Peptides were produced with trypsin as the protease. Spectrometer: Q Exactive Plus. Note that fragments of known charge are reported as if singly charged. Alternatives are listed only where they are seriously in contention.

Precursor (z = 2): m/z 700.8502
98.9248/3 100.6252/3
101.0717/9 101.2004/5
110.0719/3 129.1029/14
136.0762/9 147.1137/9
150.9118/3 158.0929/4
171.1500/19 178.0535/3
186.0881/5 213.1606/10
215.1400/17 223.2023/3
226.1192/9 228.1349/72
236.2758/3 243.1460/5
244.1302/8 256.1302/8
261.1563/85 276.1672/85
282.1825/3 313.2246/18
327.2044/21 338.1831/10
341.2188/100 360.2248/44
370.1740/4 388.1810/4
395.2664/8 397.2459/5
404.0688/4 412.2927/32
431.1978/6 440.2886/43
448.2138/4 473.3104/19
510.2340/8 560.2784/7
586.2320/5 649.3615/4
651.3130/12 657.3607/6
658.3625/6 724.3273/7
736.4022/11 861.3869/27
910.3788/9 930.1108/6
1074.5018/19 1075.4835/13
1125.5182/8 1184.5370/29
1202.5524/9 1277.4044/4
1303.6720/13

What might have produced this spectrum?
VVQGGVHFEGDTR (confidence 0.99)

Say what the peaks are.
  276.1672 y2
  448.2138 y4
  724.3273 y6
  861.3869 y7
  431.1978 y7²⁺
  1074.5018 y10
  1202.5524 y11
  651.3130 y12²⁺
  327.2044 b3
  1125.5182 b11
  158.0929 y1-NH3
  1184.5370 y11-H2O
  171.1500 a2
  101.0717 imm Q
  110.0719 imm H

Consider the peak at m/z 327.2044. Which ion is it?
Peak m/z 327.2044 -> b3: the first 3 residues (VVQ), charge 1+.

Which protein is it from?
Ribosomal RNA large subunit methyltransferase K/L (rlmL, A0A330GGR4), residues 30 to 42; number of other genes with the same peptide: 2.

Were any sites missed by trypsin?
Count: 0.

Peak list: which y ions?
y2, y4, y6, y7, y10, y11 and y12.